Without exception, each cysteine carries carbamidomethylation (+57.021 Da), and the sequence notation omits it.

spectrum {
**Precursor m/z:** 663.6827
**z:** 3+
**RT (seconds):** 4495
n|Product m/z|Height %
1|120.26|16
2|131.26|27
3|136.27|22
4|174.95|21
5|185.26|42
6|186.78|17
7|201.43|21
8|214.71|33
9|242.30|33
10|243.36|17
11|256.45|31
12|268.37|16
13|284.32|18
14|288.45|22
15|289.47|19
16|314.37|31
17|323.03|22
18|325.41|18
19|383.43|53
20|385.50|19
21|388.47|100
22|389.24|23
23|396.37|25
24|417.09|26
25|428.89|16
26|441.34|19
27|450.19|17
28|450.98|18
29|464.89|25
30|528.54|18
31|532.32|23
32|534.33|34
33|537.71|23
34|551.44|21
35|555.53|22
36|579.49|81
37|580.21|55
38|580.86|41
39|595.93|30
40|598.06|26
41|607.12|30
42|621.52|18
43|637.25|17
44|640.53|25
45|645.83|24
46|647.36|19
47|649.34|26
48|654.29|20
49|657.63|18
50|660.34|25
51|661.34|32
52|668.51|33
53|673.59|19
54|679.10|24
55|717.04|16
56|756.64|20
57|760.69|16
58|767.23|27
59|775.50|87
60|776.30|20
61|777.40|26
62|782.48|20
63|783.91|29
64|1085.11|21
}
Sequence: AIAELGIYPAVDPLDSTSR at M+1
How sure: highly likely, 90%
Matched intensity: 30%; Bonds covered: 9 of 18; Protein match: ATP synthase F(1) complex catalytic subunit beta, mitochondrial (Atp5f1b, P56480); Observed mass: 1988.026 Da (M+1 peak); Residues the ladder does not order: A1-I2, L5-G6, A10-D12, P13-D15, S16-R19
Fragment annotation:
y4	450.19
y7	775.50
y7++	388.47
y11++	579.49
b2	185.26
b3	256.45
b4	385.50
b6	555.53
b7	668.51
b9++	464.89
a7	640.53
parent-H2O+++	657.63
Imm-Y	136.27

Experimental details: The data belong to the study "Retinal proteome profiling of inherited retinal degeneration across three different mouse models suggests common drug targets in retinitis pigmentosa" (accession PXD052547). The sample material stems from Mus musculus. Digestion enzyme: trypsin. MS2 spectra: HCD, acquired on Orbitrap Fusion Lumos. MS2 resolution: low (0.5 m/z tolerance).